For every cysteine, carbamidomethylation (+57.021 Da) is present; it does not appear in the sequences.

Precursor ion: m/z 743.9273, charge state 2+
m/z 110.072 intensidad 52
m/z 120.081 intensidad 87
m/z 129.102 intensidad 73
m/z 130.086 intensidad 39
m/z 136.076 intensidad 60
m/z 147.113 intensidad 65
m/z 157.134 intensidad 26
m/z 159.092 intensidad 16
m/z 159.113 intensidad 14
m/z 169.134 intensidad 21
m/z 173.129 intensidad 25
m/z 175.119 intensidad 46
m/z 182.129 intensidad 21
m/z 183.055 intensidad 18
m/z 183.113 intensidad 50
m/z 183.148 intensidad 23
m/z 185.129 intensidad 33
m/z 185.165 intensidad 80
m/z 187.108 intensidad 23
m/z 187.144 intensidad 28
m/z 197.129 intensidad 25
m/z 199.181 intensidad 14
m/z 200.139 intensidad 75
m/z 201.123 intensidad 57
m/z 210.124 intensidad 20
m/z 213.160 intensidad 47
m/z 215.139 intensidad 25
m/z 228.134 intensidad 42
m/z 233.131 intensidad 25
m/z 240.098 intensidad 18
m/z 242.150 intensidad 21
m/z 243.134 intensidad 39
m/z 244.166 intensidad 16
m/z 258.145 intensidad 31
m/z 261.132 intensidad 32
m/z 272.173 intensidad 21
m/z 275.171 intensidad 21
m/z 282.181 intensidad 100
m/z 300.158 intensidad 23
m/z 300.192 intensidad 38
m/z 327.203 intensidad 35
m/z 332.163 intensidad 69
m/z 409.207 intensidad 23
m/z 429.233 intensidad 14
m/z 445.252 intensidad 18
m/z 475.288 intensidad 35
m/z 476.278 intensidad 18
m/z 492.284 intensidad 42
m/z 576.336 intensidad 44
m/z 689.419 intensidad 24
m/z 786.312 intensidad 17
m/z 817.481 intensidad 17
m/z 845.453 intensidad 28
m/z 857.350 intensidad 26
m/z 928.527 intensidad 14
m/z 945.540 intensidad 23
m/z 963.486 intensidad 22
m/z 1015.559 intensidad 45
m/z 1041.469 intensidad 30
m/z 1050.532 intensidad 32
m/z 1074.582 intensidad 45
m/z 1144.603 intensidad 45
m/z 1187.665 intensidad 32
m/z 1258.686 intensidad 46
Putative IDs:
1. ISVLEQQLTSLQK - 99%
Elemental formula: C65H115N17O22
Monoisotopic mass: 1485.8403 Da
Error: -0.1 ppm
Share of listed intensity explained: 33%
Backbone bonds with an ion: 10 of 12
Organism: Spodoptera frugiperda
Residues whose order the peaks leave open: I1-S2, S10-L11
Explained peaks:
- 129.10: y1-H2O
- 130.09: y1-NH3
- 147.11: y1
- 173.13: a2
- 183.11: b2-H2O
- 201.12: b2
- 258.15: y2-NH3
- 275.17: y2
- 282.18: b3-H2O
- 300.19: b3
- 429.23: SVLE internal
- 475.29: y4
- 576.34: y5
- 689.42: y6
- 817.48: y7
- 945.54: y8
- 1074.58: y9
- 1187.67: y10

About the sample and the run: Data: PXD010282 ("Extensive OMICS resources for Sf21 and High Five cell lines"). The study's record names Spodoptera frugiperda and Trichoplusia ni. Experimental condition: strain: Sf21; material: cells; extract: tryptic peptides, high pH reversed-phase prefractionated; method: MaxQuant Andromeda peak list, HCD FTMS. Digestion protease: trypsin. Fragment m/z values are singly charged equivalents where a charge could be assigned, and as recorded otherwise.